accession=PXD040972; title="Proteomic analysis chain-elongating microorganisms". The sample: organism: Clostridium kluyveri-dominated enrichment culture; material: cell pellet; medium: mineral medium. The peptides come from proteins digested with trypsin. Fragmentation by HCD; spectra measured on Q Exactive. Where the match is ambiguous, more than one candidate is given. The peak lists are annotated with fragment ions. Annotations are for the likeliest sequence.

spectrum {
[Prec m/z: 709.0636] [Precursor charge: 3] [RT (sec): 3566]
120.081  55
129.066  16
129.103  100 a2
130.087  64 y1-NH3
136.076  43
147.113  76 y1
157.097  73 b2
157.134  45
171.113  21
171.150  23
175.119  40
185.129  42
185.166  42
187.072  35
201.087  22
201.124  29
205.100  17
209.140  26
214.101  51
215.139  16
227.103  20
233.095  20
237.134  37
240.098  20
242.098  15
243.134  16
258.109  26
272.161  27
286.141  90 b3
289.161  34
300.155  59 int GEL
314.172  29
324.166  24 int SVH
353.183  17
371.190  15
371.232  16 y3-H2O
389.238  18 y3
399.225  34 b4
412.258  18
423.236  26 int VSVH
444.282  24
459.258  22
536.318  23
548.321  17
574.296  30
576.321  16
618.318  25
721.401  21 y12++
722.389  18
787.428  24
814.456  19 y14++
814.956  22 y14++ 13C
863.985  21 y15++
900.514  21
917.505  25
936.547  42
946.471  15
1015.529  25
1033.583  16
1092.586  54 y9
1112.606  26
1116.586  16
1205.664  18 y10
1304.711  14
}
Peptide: VGELVSVHVIPRPHTDIEK, 99%
Mods: none | Elemental formula: C95H157N27O28 | Error: -0.1 ppm | Cleavages seen: 9 of 18 | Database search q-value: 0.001 | Precursor neutral mass: 2124.169 Da